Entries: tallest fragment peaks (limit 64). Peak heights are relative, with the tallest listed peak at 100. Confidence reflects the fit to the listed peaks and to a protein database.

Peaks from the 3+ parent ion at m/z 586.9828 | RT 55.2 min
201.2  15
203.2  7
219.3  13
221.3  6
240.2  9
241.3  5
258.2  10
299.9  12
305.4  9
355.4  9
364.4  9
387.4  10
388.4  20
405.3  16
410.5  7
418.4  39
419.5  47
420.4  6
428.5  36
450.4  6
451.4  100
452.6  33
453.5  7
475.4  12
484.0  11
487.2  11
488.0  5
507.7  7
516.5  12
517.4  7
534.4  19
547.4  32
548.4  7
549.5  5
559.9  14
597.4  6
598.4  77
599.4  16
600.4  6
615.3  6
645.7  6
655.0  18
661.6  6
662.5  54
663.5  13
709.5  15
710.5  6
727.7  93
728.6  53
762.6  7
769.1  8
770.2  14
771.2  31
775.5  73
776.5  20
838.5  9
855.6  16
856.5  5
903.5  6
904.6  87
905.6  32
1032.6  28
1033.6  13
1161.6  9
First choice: (+304.21)-IEDLEQEM(+15.99)K(+304.21)
How sure: high
Other candidates: nothing close
Share of listed intensity explained: 69%
Backbone bonds with an ion: 8 of 8
Residues whose order the peaks leave open: none
Peak labels:
201.2  15 ?
203.2  7 ?
219.3  13 ?
221.3  6 ?
240.2  9 ?
241.3  5 ?
258.2  10 ?
299.9  12 y2++
305.4  9 ?
355.4  9 ?
364.4  9 y3++
387.4  10 ?
388.4  20 b4++
405.3  16 ?
410.5  7 ?
418.4  39 b1
419.5  47 ?
420.4  6 ?
428.5  36 y4++
450.4  6 ?
451.4  100 y1
452.6  33 ?
453.5  7 ?
475.4  12 ?
484.0  11 y5-H2O++
487.2  11 ?
488.0  5 ?
507.7  7 ?
516.5  12 ?
517.4  7 ?
534.4  19 ?
547.4  32 b2
548.4  7 b2 iso1
549.5  5 ?
559.9  14 ?
597.4  6 ?
598.4  77 y2
599.4  16 y2 iso1
600.4  6 ?
615.3  6 ?
645.7  6 ?
655.0  18 b8++
661.6  6 ?
662.5  54 b3
663.5  13 b3 iso1
709.5  15 y3-H2O
710.5  6 ?
727.7  93 y3
728.6  53 y3 iso1
762.6  7 ?
769.1  8 ?
770.2  14 ?
771.2  31 ?
775.5  73 b4
776.5  20 b4 iso1
838.5  9 y4-NH3
855.6  16 y4
856.5  5 y4 iso1
903.5  6 ?
904.6  87 b5
905.6  32 b5 iso1
1032.6  28 b6
1033.6  13 b6 iso1
1161.6  9 b7

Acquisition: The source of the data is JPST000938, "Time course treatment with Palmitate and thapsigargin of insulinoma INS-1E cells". The sample material stems from Rattus rattus. Sample conditions: material: INS-1E insulinoma cells; strain: INS-1E. Peptides were generated by digestion with trypsin. Instrument = LTQ Orbitrap Velos; fragmentation = CID. Fragment m/z values are accurate only to about 0.5.